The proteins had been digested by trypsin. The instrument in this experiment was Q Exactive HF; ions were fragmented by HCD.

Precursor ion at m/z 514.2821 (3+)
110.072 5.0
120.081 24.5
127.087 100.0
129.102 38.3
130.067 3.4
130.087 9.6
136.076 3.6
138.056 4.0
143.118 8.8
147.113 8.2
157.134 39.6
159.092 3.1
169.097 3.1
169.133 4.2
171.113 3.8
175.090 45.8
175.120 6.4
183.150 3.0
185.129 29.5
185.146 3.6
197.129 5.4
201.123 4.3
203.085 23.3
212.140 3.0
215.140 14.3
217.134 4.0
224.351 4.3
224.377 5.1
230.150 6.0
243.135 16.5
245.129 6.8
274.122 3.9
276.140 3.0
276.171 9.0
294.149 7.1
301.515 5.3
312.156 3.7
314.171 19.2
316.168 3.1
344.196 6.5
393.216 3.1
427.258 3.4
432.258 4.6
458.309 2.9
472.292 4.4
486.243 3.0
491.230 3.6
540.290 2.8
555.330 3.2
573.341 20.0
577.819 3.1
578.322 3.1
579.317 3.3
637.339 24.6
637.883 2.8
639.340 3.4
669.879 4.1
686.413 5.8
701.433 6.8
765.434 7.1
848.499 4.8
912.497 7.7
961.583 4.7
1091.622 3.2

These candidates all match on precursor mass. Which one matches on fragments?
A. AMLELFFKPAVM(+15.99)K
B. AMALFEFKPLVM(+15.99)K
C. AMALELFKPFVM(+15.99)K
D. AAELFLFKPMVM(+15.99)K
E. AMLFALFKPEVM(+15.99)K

C
Count the b and y ions that match: 6 for A, 7 for B, 11 for C, 3 for D and 6 for E.

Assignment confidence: 99%
Identified fragments: 175.09: a2; 129.10: y1-H2O; 637.34: y5; 120.08: immonium F; 203.09: b2; 573.34: y5-CH4SO; 314.17: internal ALE; 130.09: y1-NH3; 147.11: y1; 912.50: y7; 294.15: y2; 765.43: y6; 701.43: y6-CH4SO; 344.20: internal PFV; 230.15: y2-CH4SO; 848.50: y7-CH4SO; 961.58: y8-CH4SO; 472.29: internal KPFV; 669.88: y11²⁺; 274.12: b3; 491.23: internal PFVM(+15.99); 427.26: internal ALEL; 578.32: y9²⁺ iso1; 393.22: y3; 316.17: internal MAL; 577.82: y9²⁺; 276.14: y2-H2O; 637.88: y11-CH4SO²⁺; 540.29: y4